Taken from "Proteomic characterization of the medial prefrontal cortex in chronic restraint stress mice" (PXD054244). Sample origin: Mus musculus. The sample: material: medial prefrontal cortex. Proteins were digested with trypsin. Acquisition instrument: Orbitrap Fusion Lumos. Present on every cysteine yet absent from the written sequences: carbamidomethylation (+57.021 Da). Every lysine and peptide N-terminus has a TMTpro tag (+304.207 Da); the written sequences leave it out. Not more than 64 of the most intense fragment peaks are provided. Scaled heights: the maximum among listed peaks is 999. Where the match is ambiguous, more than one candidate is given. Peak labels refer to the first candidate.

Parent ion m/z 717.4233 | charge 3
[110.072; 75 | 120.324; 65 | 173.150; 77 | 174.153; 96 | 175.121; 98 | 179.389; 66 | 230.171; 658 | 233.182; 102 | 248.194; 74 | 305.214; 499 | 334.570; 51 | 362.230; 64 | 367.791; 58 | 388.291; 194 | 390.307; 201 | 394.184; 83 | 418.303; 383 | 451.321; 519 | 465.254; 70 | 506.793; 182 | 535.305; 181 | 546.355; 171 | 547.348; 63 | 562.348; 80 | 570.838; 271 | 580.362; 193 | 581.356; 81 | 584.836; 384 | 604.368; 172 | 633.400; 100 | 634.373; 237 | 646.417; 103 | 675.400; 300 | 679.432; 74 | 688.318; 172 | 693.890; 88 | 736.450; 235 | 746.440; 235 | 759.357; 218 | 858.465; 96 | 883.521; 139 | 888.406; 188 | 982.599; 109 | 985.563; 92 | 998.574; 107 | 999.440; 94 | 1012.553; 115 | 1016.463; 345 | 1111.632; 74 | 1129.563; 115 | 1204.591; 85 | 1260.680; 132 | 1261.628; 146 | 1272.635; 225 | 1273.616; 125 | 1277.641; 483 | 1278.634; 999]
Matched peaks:
451.321 → y1
580.362 → y2
679.432 → y3
736.450 → y4
883.521 → y5
982.599 → y6
465.254 → b1
506.793 → b3++
535.305 → b4++
584.836 → b5++
634.373 → b6++
562.348 → y2-H2O
305.214 → intact tag
Proposed peptides:
- CKDGVVFGVEK	99%
Mods: only the fixed ones
Elemental formula: C78[13C]21H163N17[15N]6O26S
Theoretical neutral mass: 2149.2387 Da
Share of listed intensity explained: 27%
Bonds covered: 9 of 10
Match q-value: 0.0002
Neutral mass: 2149.248 Da